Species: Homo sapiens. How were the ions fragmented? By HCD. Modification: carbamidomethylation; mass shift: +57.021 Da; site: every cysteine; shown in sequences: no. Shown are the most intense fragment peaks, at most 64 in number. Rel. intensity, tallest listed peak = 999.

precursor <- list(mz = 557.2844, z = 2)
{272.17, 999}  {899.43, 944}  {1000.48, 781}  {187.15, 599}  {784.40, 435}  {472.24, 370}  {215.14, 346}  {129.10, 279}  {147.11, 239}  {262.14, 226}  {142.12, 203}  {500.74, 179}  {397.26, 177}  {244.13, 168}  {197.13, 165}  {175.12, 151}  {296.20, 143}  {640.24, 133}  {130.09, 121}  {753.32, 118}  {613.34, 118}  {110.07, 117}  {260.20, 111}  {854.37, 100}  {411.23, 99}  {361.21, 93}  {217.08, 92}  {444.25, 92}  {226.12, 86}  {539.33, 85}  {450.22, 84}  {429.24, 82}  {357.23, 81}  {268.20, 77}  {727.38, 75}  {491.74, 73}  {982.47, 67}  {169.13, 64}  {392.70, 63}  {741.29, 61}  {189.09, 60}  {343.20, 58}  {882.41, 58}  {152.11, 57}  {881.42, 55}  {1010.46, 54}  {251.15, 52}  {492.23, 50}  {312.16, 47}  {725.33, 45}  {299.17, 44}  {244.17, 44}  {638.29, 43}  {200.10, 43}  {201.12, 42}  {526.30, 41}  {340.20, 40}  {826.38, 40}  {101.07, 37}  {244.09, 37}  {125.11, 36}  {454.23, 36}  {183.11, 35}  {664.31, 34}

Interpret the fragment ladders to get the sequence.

The neutral mass is 1112.554 Da for the 2+ precursor at m/z 557.2844.

In the y series, reading runs from the C-terminus and begins at water plus a proton (19.018):
y1 147.11: +128.09 = K
y2 260.20: +113.09 = L/I
y3 397.26: +137.06 = H
y4 526.30: +129.04 = E
y5 613.34: +87.04 = S
y6 727.38: +114.04 = N
y7 784.40: +57.02 = G
y8 899.43: +115.03 = D
y9 1000.48: +101.05 = T
Remainder from the last y ion to MH+: 113.08 = L/I

b ions in order from the N-terminus, measured from a proton (1.007):
b2 215.14: +214.13 = possibly L/I + T (order not shown)
b ion 854.37: +639.23 = an unresolved gap
End of the b ladder to MH+ - H2O: 241.18 = possibly K + L/I (order not shown)

Peptide matched to the spectrum: ITDGNSEHLK, computed mass 1112.546 Da. Note that the steps do not separate L from I.

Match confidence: almost certain, 99%
Peak labels:
y1	147.11
y2	260.20
y3	397.26
y4	526.30
y5	613.34
y6	727.38
y7	784.40
y7²⁺	392.70
y8	899.43
y8²⁺	450.22
y9	1000.48
y9²⁺	500.74
b2	215.14
b8	854.37
y1-H2O	129.10
y1-NH3	130.09
y8-H2O	881.42
y8-NH3	882.41
y9-H2O	982.47
y9-H2O²⁺	491.74
y9-NH3²⁺	492.23
b2-H2O	197.13
b3-H2O	312.16
a2	187.15
a8	826.38
int(TD-CO)	189.09
int(TD)	217.08
int(HL)	251.15
immonium H	110.07